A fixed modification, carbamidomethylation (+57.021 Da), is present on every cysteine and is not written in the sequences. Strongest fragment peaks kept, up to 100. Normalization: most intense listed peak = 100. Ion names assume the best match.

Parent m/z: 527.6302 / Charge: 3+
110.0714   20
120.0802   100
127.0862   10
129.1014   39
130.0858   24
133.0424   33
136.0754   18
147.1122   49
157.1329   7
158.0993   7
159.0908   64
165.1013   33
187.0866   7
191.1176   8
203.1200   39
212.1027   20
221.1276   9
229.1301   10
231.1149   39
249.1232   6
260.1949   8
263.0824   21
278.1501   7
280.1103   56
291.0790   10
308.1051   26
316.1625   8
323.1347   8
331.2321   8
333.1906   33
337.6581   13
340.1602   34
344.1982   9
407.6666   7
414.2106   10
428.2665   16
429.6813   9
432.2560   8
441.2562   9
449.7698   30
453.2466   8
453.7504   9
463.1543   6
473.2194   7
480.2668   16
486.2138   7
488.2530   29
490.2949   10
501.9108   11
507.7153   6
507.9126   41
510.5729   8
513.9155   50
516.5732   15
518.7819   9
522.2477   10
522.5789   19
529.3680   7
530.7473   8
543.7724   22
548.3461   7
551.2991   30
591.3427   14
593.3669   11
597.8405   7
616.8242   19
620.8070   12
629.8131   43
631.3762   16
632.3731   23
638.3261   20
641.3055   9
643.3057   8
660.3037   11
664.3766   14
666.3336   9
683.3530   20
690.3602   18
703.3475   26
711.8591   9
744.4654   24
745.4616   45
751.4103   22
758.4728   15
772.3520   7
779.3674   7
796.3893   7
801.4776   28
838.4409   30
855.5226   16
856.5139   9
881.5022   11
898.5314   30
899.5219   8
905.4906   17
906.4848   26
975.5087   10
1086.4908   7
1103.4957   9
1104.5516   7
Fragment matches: 147.11 [y_1], 490.29 [y_4], 591.34 [y_5], 801.48 [y_7], 898.53 [y_8], 449.77 [y_8++], 231.11 [b_2], 344.20 [b_3], 683.35 [b_6], 129.10 [y_1-H2O], 130.09 [y_1-NH3], 881.50 [y_8-NH3], 203.12 [a_2]
Matches:
* MVIPNQPPLTATK[+43.0058]K [90%]
PTMs: carbamylation on K13 | Formula: C70H121N19O20S | Calculated monoisotopic mass: 1579.8756 Da | Precursor error: -4.3 ppm | Intensity explained: 19% | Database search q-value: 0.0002 | Protein: Lipoma-preferred partner (LPP, Q93052) | Location: 164-177 | Taxon: Homo sapiens | Residues the ladder does not order: M1-V2, P4-Q6, P8-L9, A11-K13

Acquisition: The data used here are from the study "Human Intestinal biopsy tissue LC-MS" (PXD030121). The sample was obtained from Homo sapiens. Experimental condition: material: colon biopsy tissue; clinical group: severe ulcerative colitis; treatment: none (no infliximab history). Digestion was done with trypsin. Mass spectrometer: Orbitrap Exploris 480. Fragmentation method: HCD.